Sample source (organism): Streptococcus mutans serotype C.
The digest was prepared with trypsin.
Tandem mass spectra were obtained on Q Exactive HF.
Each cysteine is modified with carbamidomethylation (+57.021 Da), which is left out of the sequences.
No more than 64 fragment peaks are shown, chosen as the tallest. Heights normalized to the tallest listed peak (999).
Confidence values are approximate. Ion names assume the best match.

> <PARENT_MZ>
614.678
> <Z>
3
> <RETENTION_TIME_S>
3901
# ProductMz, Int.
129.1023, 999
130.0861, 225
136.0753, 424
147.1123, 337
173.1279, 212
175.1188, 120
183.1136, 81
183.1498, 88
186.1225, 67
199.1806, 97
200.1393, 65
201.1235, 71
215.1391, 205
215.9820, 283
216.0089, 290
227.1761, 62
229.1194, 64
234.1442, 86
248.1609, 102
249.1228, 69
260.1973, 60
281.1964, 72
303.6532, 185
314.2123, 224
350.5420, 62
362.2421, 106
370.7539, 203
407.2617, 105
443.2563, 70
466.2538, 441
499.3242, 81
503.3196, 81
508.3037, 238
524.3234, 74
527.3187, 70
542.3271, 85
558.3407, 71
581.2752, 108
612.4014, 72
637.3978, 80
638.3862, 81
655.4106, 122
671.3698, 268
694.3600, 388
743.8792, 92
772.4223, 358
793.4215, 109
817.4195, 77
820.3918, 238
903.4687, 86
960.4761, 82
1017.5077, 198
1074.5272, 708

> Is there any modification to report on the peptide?
None to report.

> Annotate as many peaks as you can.
ion	m/z
y1+	147.1123
y2+	260.1973
y3+	407.2617
y4+	508.3037
y5+	671.3698
y6+	772.4223
y7+	903.4687
y8+	960.4761
y9+	1017.5077
y10+	1074.5272
b2+	200.1393
b4+	443.2563
b5+	542.3271
b6+	655.4106
y1-H2O+	129.1023
y1-NH3+	130.0861
b2-NH3+	183.1136
b5-H2O+	524.3234
b6-H2O+	637.3978
b6-NH3+	638.3862
internal-LI-CO	199.1806
internal-LI	227.1761
internal-TF	249.1228
immonium Y	136.0753

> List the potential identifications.
KADKVLIGGGMTYTFLK
P(correct): 99%

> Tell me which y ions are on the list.
y1, y2, y3, y4, y5, y6, y7, y8, y9 and y10.

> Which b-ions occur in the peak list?
b2, b4, b5 and b6.

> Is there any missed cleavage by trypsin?
The enzyme failed to cut after K1 and K4, giving a count of 2.

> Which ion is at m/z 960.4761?
m/z 960.4761 is due to y8+, that is, the last 8 residues (GMTYTFLK), charge 1+.